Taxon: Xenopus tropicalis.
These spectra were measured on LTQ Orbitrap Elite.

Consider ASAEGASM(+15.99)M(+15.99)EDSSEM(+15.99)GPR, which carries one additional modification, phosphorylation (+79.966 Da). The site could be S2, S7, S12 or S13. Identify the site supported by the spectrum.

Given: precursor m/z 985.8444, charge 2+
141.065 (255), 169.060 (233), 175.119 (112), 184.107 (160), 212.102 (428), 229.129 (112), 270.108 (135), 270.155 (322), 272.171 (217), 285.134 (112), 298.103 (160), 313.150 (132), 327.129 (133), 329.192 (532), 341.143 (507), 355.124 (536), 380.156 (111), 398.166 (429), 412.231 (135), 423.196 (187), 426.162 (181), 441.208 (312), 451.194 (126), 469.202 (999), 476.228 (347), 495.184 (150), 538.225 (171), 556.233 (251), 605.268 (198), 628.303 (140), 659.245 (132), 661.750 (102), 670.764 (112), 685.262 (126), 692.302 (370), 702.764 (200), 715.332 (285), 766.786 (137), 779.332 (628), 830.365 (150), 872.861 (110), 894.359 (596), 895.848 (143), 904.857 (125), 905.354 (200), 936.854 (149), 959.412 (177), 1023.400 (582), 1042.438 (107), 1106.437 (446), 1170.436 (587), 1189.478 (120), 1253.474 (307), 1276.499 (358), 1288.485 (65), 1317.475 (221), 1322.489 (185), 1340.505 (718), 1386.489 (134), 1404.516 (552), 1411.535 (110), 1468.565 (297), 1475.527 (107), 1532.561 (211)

On the basis of y12 2+ at 702.764, y12 at 1404.516 and y14 at 1532.561, the site that fits is S2, not S7. The signal assigned to y7 at 779.332, y8 at 894.359 and y10 at 1170.436 is compatible with S2 and not with S12. Judged by y7 at 779.332, y8 at 894.359 and y10 at 1170.436, the fit is to S2 and not to S13. Modification site S2, peptide AS(+79.97)AEGASM(+15.99)M(+15.99)EDSSEM(+15.99)GPR.

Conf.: 99%
Ions assigned: 469.202 -> b6-H3PO4, 1340.505 -> y12-CH4SO, 779.332 -> y7, 894.359 -> y8, 1170.436 -> y10, 1023.400 -> y9, 1404.516 -> y12, 329.192 -> y3, 341.143 -> b4-H3PO4, 1106.437 -> y10-CH4SO, 398.166 -> b5-H3PO4, 212.102 -> b3-H3PO4, 692.302 -> y6, 476.228 -> y4, 1253.474 -> y11-CH4SO, 1468.565 -> y14-CH4SO, 715.332 -> y7-CH4SO, 141.065 -> b2-H3PO4, 556.233 -> b7-H3PO4, 1317.475 -> y11, 272.171 -> y2, 1532.561 -> y14, 702.764 -> y12 2+, 605.268 -> y5, 959.412 -> y9-CH4SO, 830.365 -> y8-CH4SO, 936.854 -> precursor-H3PO4 2+, 628.303 -> y6-CH4SO, 766.786 -> y14 2+, 412.231 -> y4-CH4SO, 1386.489 -> y12-H2O, 659.245 -> y11 2+, 175.119 -> y1, 670.764 -> y12-CH4SO 2+, 1411.535 -> y13-CH4SO, 1475.527 -> y13